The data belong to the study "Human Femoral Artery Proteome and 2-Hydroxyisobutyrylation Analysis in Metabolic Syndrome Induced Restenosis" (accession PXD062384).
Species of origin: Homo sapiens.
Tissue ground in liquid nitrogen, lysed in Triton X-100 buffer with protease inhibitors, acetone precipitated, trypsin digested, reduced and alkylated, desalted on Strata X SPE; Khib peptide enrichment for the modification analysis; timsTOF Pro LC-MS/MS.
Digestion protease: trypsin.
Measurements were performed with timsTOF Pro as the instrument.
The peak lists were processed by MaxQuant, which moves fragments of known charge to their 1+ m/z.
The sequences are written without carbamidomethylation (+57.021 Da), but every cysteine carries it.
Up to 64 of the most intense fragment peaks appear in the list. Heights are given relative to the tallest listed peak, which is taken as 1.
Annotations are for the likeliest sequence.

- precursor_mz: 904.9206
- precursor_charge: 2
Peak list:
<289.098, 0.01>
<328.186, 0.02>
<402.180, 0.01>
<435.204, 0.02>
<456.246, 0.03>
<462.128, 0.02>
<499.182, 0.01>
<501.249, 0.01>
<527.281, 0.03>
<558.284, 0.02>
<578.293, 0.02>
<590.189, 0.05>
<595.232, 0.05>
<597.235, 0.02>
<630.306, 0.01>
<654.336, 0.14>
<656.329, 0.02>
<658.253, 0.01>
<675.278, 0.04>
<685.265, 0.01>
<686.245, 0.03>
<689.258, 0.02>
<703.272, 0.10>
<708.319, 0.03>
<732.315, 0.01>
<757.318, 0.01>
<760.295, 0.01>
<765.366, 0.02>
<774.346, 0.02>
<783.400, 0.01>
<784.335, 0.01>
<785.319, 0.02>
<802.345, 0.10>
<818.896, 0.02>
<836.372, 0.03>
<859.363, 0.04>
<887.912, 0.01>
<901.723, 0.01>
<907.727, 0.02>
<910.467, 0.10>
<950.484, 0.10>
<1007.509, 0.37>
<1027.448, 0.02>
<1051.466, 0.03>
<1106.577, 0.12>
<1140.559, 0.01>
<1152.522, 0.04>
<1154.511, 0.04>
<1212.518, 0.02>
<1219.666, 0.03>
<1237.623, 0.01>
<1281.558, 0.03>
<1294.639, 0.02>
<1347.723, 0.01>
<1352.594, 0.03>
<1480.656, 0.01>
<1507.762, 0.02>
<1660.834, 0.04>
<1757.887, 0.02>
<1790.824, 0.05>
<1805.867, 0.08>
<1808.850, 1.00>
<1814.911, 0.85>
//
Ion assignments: 654.336 is y5, 950.484 is y8, 1007.509 is y9, 1106.577 is y10, 1219.666 is y11, 1347.723 is y12, 1507.762 is y13, 818.896 is y14++, 462.128 is b4, 590.189 is b5, 703.272 is b6, 802.345 is b7, 859.363 is b8, 1027.448 is b10, 765.366 is y6-NH3, 685.265 is b6-H2O, 686.245 is b6-NH3, 784.335 is b7-H2O, 785.319 is b7-NH3, 675.278 is a6, 774.346 is a7, 1808.850 is precursor, 402.180 is internal CQL, 501.249 is internal CQLV
Assignment: GDECQLVGPAQPSHWK - firm
Molecular formula: C78H117N23O25S; Monoisotopic mass: 1807.8312 Da; Error: -2.5 ppm; Cleavages seen: 9 of 15; Observed mass: 1807.827 Da